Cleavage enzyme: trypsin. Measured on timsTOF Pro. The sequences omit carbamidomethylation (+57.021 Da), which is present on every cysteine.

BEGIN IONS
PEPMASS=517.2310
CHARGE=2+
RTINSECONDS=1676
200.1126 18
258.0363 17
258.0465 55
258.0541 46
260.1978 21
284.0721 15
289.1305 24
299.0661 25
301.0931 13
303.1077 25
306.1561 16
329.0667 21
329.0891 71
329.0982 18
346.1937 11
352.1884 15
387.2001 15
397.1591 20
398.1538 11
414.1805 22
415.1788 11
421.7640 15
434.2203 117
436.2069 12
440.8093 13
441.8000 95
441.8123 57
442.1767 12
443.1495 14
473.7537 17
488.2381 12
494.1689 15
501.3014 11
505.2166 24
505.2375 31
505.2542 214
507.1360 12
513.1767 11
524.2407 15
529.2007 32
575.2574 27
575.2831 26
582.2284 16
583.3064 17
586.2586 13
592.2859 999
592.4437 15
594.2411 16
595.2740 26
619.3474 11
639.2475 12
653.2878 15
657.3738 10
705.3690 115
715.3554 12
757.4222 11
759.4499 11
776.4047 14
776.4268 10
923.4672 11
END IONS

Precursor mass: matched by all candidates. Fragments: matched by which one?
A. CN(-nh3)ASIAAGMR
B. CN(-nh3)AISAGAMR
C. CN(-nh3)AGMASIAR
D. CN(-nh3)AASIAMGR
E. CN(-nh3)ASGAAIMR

Answer: B

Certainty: 90%
Fragment ions:
  306.1561 y2
  434.2203 y4
  505.2542 y5
  592.2859 y6
  705.3690 y7
  776.4047 y8
  258.0541 b2
  329.0891 b3
  442.1767 b4
  529.2007 b5
  289.1305 y2-NH3
  488.2381 y5-NH3
  575.2574 y6-NH3
  582.2284 b6-H2O
  639.2475 b7-H2O
  301.0931 a3
  414.1805 a4